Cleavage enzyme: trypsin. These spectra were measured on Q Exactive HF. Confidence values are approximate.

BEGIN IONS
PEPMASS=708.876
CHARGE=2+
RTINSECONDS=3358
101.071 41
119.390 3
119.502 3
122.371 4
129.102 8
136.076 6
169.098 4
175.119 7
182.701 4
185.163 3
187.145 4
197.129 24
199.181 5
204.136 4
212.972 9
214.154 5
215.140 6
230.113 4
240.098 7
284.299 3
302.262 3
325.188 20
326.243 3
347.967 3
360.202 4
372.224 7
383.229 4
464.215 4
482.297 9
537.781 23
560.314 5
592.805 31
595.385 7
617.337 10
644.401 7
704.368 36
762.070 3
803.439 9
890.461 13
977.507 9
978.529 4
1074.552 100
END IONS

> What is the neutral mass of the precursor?
Applying (m/z − 1.00728) × 2 yields 1415.737 Da.

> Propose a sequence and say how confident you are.
- LTQPSSVSGSLGQR	near certain, 99%

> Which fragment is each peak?
101.071 -> imm. Q; 175.119 -> y1+; 187.145 -> a2+; 197.129 -> b2-H2O+; 215.140 -> b2+; 230.113 -> int(TQ); 325.188 -> b3-H2O+; 360.202 -> y3+; 537.781 -> y11++; 560.314 -> y5+; 592.805 -> y12-H2O++; 617.337 -> y6+; 704.368 -> y7+; 803.439 -> y8+; 890.461 -> y9+; 977.507 -> y10+; 1074.552 -> y11+

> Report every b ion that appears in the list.
b2.

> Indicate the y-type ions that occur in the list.
y1, y3, y5, y6, y7, y8, y9, y10 and y11.

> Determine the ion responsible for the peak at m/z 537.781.
Peak at m/z 537.781, assigned y11++: the last 11 residues (PSSVSGSLGQR), charge 2+.